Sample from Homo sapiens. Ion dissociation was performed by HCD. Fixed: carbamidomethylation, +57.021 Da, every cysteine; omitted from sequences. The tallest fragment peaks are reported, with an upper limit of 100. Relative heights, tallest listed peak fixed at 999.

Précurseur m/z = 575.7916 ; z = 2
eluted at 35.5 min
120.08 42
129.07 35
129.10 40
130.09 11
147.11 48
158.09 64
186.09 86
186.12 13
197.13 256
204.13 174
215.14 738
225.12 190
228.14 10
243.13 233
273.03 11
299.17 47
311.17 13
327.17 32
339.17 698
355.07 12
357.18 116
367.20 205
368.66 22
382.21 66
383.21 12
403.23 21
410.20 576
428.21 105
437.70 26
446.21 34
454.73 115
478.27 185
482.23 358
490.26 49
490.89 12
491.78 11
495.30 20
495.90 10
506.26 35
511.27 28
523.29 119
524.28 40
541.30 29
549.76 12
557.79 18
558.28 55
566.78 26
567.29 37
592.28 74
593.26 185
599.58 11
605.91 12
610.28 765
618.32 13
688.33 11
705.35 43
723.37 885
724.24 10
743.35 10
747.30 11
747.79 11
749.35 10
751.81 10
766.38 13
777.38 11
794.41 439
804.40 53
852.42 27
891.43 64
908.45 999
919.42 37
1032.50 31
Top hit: EINALQDYGK
Assignment confidence: confident, 99%
Formula: C50H79N13O18
Theoretical neutral mass: 1149.5666 Da
Error: +1.8 ppm
Protein match: C-type lectin domain family 3 member A (CLEC3A, O75596)
Residues: 110-119
Species: Homo sapiens
Precursor neutral mass: 1149.569 Da
Stretches of unproven order: none
Labelled peaks:
m/z 908.45: y8
m/z 723.37: y6
m/z 610.28: y5
m/z 215.14: a2
m/z 339.17: b3-H2O
m/z 410.20: b4-H2O
m/z 794.41: y7
m/z 482.23: y4
m/z 243.13: b2
m/z 367.20: y3
m/z 225.12: b2-H2O
m/z 593.26: y5-NH3
m/z 204.13: y2
m/z 523.29: b5-H2O
m/z 357.18: b3
m/z 454.73: y8++
m/z 428.21: b4
m/z 186.09: internal NA
m/z 592.28: y5-H2O
m/z 891.43: y8-NH3
m/z 158.09: internal NA-CO
m/z 147.11: y1
m/z 299.17: internal INA
m/z 129.10: y1-H2O
m/z 567.29: parent-H2O++ iso1
m/z 446.21: y8-NH3++
m/z 541.30: b5
m/z 511.27: y9++
m/z 566.78: parent-H2O++
m/z 766.38: b7-H2O
m/z 186.12: y2-H2O
m/z 130.09: y1-NH3
m/z 777.38: y7-NH3
m/z 228.14: internal IN